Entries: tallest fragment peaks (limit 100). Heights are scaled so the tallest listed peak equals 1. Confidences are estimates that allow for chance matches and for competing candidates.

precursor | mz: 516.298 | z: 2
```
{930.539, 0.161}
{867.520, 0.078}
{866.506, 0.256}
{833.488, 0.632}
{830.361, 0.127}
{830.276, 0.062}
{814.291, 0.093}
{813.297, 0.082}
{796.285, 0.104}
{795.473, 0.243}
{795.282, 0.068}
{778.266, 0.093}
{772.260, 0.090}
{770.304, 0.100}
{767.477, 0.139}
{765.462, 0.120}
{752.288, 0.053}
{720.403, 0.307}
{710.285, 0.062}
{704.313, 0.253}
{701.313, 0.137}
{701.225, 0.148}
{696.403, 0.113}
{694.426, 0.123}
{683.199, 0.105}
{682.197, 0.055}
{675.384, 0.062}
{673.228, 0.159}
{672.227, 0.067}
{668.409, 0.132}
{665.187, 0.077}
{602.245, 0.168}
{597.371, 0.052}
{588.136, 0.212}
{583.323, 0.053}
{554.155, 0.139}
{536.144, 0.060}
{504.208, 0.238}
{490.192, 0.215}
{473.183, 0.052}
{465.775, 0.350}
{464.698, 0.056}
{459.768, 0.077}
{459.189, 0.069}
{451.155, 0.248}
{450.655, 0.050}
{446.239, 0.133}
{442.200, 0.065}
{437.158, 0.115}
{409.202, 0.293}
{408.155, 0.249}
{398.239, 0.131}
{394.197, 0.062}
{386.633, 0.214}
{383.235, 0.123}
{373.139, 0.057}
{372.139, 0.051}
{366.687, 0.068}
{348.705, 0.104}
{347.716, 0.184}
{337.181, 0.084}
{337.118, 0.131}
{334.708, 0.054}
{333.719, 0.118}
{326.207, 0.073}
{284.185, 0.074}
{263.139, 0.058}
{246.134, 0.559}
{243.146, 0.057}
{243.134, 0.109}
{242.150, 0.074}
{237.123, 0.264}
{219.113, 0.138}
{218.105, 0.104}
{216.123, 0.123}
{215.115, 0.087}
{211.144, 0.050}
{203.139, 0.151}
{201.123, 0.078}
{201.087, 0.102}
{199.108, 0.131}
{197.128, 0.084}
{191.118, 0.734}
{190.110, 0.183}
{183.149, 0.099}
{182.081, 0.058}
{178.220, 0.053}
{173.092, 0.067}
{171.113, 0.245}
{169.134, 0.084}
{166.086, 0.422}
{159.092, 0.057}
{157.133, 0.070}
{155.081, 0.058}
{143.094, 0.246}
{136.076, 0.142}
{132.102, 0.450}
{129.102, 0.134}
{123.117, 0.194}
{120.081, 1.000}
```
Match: TPLDRLVAF, probability 0.99
Chemical formula: C48H78N12O13
Intensity explained: 33%
Bond coverage: 7 of 8
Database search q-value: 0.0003
From protein: Guided entry of tail-anchored proteins factor 1 (GET1, O00258)
Residues: 137-145
Protein's organism: Homo sapiens
Residues the ladder does not order: D4-R5
Peak identities:
mz,ion
120.081,imm F
833.488,y7
166.086,y1
465.775,y8++
720.403,y6
237.123,y2
866.506,b8
171.113,a2
795.473,b7
930.539,y8
767.477,a7
219.113,y2-H2O
668.409,a6
199.108,b2
398.239,b7++
694.426,int. PLDRLV
696.403,b6
348.705,b6++
583.323,b5

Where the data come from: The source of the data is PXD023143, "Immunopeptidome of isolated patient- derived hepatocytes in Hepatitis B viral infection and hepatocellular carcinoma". Taxon: Homo sapiens. Conditions of this sample: extract: HLA-I bound peptides (immunoprecipitation). Digestion: none; peptides measured without protease treatment. These are HCD spectra acquired on Orbitrap Fusion Lumos.